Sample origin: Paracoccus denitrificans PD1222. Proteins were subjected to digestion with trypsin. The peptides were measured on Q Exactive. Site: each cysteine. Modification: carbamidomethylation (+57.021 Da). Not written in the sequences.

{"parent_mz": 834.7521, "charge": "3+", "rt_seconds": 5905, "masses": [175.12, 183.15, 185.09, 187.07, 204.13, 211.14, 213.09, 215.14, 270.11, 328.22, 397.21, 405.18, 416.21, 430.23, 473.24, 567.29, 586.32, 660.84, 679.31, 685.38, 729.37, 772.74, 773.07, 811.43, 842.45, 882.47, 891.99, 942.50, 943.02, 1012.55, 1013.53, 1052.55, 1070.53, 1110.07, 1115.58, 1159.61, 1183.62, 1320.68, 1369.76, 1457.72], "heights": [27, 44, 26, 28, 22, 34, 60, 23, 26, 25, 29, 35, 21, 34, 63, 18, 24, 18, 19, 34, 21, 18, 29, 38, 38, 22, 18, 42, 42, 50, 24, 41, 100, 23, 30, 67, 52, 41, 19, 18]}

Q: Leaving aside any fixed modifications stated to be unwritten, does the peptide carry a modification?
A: Nope.

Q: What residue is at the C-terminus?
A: R, arginine.

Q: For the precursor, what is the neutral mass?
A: Applying (m/z − 1.00728) × 3 yields 2501.234 Da.

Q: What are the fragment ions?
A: y1 175.12, internal DP-CO 185.09, b2 187.07, internal DP 213.09, internal TL 215.14, internal PDG 270.11, y12²⁺ 660.84, y13²⁺ 729.37, y21³⁺ 772.74, y21³⁺+i 773.07, y7 811.43, y15²⁺ 842.45, y8 882.47, y16²⁺ 891.99, y17²⁺ 942.50, y19²⁺ 1052.55, y10 1070.53, y20²⁺ 1110.07, y11 1183.62, y12 1320.68

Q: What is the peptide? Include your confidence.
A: ADPDGYTVLLHHIGMATSATLYR
Assignment confidence: near certain, 99%